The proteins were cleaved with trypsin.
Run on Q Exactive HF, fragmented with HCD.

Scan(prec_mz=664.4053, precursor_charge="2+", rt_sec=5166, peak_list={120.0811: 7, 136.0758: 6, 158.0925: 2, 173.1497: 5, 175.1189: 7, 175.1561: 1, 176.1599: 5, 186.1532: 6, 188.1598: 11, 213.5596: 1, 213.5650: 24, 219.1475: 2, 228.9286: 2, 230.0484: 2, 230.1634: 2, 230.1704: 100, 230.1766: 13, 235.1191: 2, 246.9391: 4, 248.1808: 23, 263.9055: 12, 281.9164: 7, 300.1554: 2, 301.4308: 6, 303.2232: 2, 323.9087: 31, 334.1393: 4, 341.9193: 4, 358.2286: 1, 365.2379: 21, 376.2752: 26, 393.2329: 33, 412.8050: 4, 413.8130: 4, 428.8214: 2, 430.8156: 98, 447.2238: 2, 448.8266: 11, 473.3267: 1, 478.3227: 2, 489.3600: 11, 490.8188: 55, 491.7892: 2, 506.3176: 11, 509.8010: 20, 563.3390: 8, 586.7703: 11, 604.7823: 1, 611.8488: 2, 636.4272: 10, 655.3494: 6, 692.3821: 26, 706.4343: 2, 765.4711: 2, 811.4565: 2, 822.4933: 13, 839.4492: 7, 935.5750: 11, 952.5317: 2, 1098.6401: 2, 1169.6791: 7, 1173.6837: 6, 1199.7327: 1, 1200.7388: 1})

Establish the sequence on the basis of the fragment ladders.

The precursor appears at m/z 664.4053 with charge 2+; its neutral mass is 1326.796 Da.

y ladder from the C-terminus, baseline water + proton = 19.018:
y1 376.2752: +357.2574 = K(+229.16)
y2 489.3600: +113.0848 = L/I
y3 636.4272: +147.0672 = F
y4 765.4711: +129.0439 = E
y5 822.4933: +57.0222 = G
y6 935.5750: +113.0817 = L/I
What remains between the final y ion and the whole peptide (MH+)? 392.23 = Y with the terminal +229.16

Reading from the N-terminal end, the b series starts at a proton (1.007):
b1 393.2329: +392.2256 = Y with the terminal +229.16
b2 506.3176: +113.0847 = L/I
b3 563.3390: +57.0214 = G
b4 692.3821: +129.0431 = E
b5 839.4492: +147.0671 = F
b6 952.5317: +113.0825 = L/I
End of the b ladder to MH+ - H2O: 357.26 = K(+229.16)

For the matched peptide, [+229.1629]-YLGEFLK[+229.1629], the calculated mass is 1326.795 Da. The masses do not tell L from I, so that choice is not read from the ladders.

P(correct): 0.99
Explained peaks: 120.08 -> immonium F, 136.08 -> immonium Y, 230.17 -> cleaved tag, 300.16 -> internal LGE, 334.14 -> internal GEF, 365.24 -> a1, 376.28 -> y1, 393.23 -> b1, 447.22 -> internal LGEF, 478.32 -> a2, 489.36 -> y2, 506.32 -> b2, 563.34 -> b3, 636.43 -> y3, 692.38 -> b4, 765.47 -> y4, 811.46 -> a5, 822.49 -> y5, 839.45 -> b5, 935.58 -> y6, 952.53 -> b6